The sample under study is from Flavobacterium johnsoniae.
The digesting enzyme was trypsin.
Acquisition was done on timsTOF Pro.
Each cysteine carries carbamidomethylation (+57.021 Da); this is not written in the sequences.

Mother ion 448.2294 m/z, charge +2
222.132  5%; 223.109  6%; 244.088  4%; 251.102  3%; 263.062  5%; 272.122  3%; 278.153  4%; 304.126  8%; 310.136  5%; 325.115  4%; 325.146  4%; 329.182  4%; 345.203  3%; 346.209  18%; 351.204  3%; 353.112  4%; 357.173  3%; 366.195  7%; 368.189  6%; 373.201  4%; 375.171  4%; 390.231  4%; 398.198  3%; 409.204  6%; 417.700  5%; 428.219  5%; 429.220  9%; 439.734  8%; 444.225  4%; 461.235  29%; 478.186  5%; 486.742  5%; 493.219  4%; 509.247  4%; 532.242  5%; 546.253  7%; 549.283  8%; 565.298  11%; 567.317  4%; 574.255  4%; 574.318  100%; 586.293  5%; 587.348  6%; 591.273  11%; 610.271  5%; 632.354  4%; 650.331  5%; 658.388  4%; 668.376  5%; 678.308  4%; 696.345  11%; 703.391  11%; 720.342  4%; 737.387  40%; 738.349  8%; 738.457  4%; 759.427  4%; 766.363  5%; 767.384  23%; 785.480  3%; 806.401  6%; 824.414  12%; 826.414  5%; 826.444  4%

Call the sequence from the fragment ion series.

For precursor m/z 448.2294 and charge 2+: neutral mass 894.444 Da.

The y series is read from the C-terminus and starts from water plus a proton (19.018):
y(n) 346.209: +327.191 = residues not identified by this step
y(n) 461.235: +115.026 = D
y(n) 574.318: +113.083 = L/I
y(n) 737.387: +163.069 = Y
y(n) 824.414: +87.027 = S
MH+ minus the last y ion: 71.04 = A

So far the sequence reads ASYLD[327.191 Da], with masses in place of the unread parts. Each L may be isoleucine.

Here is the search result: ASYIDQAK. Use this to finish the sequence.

327.191: QAK, 327.191 by calculation
The peptide's calculated mass is 894.445 Da.

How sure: secure, 99%
Interpreted peaks:
| m/z | ion |
|---|---|
| 346.21 | y3 |
| 461.24 | y4 |
| 574.32 | y5 |
| 737.39 | y6 |
| 824.41 | y7 |
| 678.31 | b6 |
| 329.18 | y3-NH3 |
| 806.40 | y7-H2O |
| 304.13 | b3-H2O |
| 532.24 | b5-H2O |
| 223.11 | int SY-CO |
| 251.10 | int SY |